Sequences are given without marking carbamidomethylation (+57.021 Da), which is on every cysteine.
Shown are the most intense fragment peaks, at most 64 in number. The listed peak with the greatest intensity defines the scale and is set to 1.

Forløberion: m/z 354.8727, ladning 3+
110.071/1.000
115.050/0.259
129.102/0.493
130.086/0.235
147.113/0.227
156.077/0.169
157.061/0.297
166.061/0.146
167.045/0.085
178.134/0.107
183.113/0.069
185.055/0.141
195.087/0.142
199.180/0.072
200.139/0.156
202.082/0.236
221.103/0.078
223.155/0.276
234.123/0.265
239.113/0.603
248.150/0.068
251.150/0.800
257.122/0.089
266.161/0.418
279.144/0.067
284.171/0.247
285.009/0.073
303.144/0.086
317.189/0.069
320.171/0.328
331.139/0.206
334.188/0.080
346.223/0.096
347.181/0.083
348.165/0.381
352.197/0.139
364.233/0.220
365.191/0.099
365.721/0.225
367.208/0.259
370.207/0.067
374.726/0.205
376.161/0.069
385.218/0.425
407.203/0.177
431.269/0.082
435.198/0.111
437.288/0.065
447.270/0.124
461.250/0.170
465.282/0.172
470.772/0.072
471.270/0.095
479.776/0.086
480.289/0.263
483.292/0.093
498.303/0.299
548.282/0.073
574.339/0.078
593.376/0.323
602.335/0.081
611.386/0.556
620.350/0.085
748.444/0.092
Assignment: SNLHLITHK - near certain, 99%
Mods: none; Molecular formula: C47H79N15O13; Theoretical neutral mass: 1061.5982 Da; Error: -1.8 ppm; Protein: Zinc finger protein 597 (ZNF597, Q96LX8); Residues the ladder does not order: S1-N2
Fragment ions:
m/z 110.071: imm H
m/z 129.102: y(1)-H2O
m/z 130.086: y(1)-NH3
m/z 147.113: y(1)
m/z 185.055: b(2)-NH3
m/z 202.082: b(2)
m/z 266.161: y(2)-H2O
m/z 284.171: y(2)
m/z 334.188: internal-ITH-H2O
m/z 352.197: internal-ITH
m/z 364.233: internal-LHL
m/z 365.191: internal-NLH
m/z 365.721: y(6)-H2O++
m/z 367.208: y(3)-H2O
m/z 374.726: y(6)++
m/z 385.218: y(3)
m/z 431.269: y(7)++
m/z 435.198: b(4)-NH3
m/z 465.282: internal-HLIT
m/z 479.776: y(8)-NH3++
m/z 480.289: y(4)-H2O
m/z 498.303: y(4)
m/z 548.282: b(5)-NH3
m/z 593.376: y(5)-H2O
m/z 611.386: y(5)
m/z 748.444: y(6)

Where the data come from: Material from Homo sapiens was analysed. Protease: trypsin. Ions fragmented via HCD.